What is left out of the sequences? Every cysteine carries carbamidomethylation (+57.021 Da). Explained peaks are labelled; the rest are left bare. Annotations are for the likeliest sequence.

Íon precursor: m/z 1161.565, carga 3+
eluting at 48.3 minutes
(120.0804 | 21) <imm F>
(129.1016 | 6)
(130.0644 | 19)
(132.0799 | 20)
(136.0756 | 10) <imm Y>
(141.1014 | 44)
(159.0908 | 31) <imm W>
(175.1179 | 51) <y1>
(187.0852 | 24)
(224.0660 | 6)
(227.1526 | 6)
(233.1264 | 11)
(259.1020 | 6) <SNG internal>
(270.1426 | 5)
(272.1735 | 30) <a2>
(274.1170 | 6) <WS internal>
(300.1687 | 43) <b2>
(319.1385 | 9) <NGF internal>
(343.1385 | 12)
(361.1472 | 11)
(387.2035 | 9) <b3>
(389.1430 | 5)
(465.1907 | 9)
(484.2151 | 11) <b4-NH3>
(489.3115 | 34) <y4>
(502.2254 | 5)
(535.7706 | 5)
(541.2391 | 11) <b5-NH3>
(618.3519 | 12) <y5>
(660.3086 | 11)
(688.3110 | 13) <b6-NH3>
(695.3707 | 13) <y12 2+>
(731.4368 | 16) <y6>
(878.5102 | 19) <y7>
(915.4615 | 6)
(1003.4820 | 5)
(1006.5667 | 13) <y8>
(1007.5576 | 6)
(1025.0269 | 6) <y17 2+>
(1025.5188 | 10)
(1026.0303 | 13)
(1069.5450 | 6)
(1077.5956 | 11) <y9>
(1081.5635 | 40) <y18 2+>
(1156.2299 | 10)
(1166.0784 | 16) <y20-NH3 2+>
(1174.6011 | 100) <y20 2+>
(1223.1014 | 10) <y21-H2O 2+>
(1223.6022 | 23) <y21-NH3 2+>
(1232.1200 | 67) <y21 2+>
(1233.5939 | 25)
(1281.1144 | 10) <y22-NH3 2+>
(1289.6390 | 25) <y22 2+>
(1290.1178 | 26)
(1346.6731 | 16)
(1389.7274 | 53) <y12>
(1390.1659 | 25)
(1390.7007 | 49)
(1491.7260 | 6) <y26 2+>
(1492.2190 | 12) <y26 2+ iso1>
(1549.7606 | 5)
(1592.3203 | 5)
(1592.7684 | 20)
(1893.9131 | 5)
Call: LWSNGFSLDDGELRPYNEPTNAQFLESVKR, near certain
Modified residues: none; Formula: C155H232N42O50; Calculated monoisotopic mass: 3481.6902 Da; Share of listed intensity explained: 63%; From protein: UBX domain-containing protein 2B (UBXN2B, Q14CS0); Organism: Homo sapiens; Measured neutral mass: 3481.673 Da; Stretches of unproven order: L1-W2, G5-L8, G11-E12, R14-E18, P19-N21, S27-K29

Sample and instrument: Sample: Homo sapiens. Proteins were digested with trypsin. Fragmentation: HCD.